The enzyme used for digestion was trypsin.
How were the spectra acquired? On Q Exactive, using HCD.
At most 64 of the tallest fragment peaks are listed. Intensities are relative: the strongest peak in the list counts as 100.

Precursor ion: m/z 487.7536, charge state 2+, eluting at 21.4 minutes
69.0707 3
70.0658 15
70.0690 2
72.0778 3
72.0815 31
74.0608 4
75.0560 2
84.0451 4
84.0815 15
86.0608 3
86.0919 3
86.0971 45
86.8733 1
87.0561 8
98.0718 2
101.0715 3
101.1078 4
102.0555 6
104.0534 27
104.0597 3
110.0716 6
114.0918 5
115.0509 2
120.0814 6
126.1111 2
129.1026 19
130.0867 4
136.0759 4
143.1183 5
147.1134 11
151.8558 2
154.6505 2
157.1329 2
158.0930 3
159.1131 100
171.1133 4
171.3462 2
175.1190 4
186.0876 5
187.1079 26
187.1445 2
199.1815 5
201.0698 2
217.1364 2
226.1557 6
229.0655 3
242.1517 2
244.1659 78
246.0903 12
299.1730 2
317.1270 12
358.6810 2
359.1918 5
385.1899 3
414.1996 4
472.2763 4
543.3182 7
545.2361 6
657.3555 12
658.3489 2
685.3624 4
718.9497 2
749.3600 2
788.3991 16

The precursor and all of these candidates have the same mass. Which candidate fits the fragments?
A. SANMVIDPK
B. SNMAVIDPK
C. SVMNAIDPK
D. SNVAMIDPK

It is C, SVMNAIDPK.

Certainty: firm
Explained peaks:
70.0658,imm. P
72.0815,imm. V
84.0815,imm. K-NH3
86.0971,imm. L/I
87.0561,imm. N
101.1078,imm. K
104.0534,imm. M
129.1026,y1-H2O
130.0867,y1-NH3
147.1134,y1
158.0930,internal NA-CO
159.1131,a2
186.0876,internal NA
187.1079,b2
226.1557,y2-H2O
244.1659,y2
246.0903,internal MN
299.1730,internal NAI
317.1270,internal MNA
359.1918,y3
414.1996,internal NAID
472.2763,y4
543.3182,y5
657.3555,y6
788.3991,y7